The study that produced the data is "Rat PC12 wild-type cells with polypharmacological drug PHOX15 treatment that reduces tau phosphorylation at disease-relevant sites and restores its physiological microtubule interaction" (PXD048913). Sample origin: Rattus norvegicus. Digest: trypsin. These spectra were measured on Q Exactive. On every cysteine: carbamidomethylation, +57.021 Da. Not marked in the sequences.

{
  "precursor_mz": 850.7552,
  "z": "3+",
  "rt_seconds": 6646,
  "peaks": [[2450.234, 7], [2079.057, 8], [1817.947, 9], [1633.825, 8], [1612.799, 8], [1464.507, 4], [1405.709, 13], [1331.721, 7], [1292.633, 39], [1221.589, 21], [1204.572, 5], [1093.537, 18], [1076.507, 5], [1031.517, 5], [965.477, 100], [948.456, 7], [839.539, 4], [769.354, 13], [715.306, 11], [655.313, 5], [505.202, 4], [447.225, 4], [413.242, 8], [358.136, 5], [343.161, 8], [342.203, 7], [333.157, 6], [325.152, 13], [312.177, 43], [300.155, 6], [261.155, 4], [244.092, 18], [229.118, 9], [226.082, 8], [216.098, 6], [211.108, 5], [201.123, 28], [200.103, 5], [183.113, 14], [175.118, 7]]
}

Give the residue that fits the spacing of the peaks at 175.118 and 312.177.
Observed difference: 137.059. Matching residue: histidine (H). Residue mass: 137.059.

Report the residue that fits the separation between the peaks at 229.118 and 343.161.
Subtraction gives 114.043, which matches the residue mass of asparagine (N) (114.043).

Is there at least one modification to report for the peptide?
No modification to report.

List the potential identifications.
EVNENFAIDLIAQQPVNEVDHR, probability 0.99

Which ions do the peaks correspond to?
y1: 175.118
internal AQ: 200.103
a2: 201.123
b2-H2O: 211.108
internal NE-CO: 216.098
internal NE-H2O: 226.082
b2: 229.118
internal NE: 244.092
internal AID: 300.155
y2: 312.177
b3-H2O: 325.152
internal NFA: 333.157
internal IDL: 342.203
b3: 343.161
internal NEN: 358.136
internal FAID: 447.225
internal NENF: 505.202
y5: 655.313
b6-H2O: 715.306
y6: 769.354
y8-NH3: 948.456
y8: 965.477
y18-NH3^2: 1031.517
y9-NH3: 1076.507
y9: 1093.537
y10-NH3: 1204.572
y10: 1221.589
y11: 1292.633
y12: 1405.709
y14: 1633.825
y16: 1817.947
y18: 2079.057